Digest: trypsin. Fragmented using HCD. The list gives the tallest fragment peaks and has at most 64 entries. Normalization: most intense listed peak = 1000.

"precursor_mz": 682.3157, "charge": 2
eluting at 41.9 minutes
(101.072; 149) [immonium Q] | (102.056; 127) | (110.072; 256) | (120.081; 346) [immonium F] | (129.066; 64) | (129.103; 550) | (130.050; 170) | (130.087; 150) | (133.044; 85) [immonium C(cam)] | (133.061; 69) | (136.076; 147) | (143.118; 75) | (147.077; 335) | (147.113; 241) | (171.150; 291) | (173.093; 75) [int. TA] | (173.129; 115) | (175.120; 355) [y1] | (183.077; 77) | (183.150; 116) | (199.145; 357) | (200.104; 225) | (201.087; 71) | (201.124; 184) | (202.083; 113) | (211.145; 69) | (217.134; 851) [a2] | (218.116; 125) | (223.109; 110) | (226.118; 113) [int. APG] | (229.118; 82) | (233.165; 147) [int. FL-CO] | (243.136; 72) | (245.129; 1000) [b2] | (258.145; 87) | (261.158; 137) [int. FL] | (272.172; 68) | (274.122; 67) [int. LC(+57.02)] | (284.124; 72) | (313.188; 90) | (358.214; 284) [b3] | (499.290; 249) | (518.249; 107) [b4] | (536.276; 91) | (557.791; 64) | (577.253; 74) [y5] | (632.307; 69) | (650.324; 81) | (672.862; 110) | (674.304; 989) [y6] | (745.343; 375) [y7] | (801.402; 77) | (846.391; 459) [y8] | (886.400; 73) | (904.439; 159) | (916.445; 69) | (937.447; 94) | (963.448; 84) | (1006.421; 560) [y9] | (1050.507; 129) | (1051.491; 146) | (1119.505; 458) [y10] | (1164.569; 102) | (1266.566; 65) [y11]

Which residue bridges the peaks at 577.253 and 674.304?
The residue mass of proline (P) is 97.053, which matches the gap of 97.051.

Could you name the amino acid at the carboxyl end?
Residue: arginine (R).

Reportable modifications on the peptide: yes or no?
Yes. Reportable: carbamidomethylation on C4 and carbamidomethylation on C9.

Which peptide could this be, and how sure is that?
1) PFLC(+57.02)TAPGC(+57.02)GQR [very high]

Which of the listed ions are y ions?
y1, y5, y6, y7, y8, y9, y10 and y11.

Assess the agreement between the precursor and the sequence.
A theoretical m/z of 682.3159 puts the error at -0.3 ppm.